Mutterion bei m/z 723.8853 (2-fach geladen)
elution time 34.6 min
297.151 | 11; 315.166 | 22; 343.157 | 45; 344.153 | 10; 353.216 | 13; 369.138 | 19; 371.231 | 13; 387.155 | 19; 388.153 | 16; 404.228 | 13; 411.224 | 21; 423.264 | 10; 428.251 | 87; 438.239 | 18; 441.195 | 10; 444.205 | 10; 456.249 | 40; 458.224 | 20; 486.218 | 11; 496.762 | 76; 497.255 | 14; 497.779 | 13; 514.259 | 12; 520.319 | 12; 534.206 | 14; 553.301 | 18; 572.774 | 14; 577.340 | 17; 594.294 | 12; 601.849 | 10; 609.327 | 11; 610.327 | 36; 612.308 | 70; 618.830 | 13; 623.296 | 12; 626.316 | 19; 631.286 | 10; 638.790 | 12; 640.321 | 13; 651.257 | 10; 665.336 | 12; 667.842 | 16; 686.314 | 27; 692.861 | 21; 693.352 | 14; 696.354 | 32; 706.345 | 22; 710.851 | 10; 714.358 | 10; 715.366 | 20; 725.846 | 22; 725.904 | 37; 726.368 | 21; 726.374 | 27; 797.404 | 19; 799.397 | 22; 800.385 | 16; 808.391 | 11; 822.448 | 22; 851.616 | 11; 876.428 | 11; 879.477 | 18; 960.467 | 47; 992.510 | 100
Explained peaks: 423.264 y3, 686.314 b6, 799.397 b7, 594.294 b10++, 715.366 p-NH3++
Matches:
- LDRGEDLPQYIK | very likely, 90%
PTMs: none
Elemental formula: C64H103N17O21
Calculated monoisotopic mass: 1445.7514 Da
Precursor mass error: +3.2 ppm
Bond coverage: 4 of 11
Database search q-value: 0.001
Observed mass: 1445.756 Da
Order not shown by the fragments: L1-D6, P8-Q9, I11-K12
Likely co-fragmented peptide: EGEAVYTSIGYEK (2+, m/z 723.34): 486.218 b5, 609.327 y5, 696.354 y6, 797.404 y7, 960.467 y8

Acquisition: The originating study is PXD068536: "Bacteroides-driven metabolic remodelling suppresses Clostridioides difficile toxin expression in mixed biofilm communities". Organism(s): Phocaeicola dorei CL02T00C15. The study asks how Bacteroides species change Clostridioides difficile toxin expression in mixed biofilms. Proteomics compares Phocaeicola (Bacteroides) dorei biofilms grown alone with biofilms co-cultured with C. difficile, three biological replicates each. Sample conditions: strain: CL02T00C15; medium: SAB+ broth. Digestion of the proteins employed trypsin. Instrument: timsTOF Pro.